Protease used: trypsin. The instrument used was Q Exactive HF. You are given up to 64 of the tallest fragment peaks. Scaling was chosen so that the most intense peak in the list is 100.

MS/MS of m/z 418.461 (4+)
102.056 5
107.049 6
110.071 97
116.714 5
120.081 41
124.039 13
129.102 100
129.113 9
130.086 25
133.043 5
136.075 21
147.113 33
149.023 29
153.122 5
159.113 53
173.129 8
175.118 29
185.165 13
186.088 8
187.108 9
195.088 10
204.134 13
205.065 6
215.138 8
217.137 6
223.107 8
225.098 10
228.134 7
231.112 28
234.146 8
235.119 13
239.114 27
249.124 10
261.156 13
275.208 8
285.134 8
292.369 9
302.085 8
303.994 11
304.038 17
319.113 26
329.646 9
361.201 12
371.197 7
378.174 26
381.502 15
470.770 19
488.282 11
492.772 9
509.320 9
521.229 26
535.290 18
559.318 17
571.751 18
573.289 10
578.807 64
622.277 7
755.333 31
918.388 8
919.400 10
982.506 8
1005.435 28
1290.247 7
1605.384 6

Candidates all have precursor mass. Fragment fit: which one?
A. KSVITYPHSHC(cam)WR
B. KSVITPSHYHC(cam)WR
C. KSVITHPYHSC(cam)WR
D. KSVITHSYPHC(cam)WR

KSVITHSYPHC(cam)WR, labeled D. Count of matched b and y ions: 7 for A, 7 for B, 7 for C and 11 for D.

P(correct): 99%
Peak assignments: 110.071: imm. H, 129.113: imm. R, 133.043: imm. C(cam), 136.075: imm. Y, 175.118: y1, 329.646: y4(2+), 361.201: y2, 378.174: y5(2+), 381.502: y8(3+), 521.229: y3, 571.751: y8(2+), 622.277: y9(2+), 755.333: y5, 918.388: y6, 1005.435: y7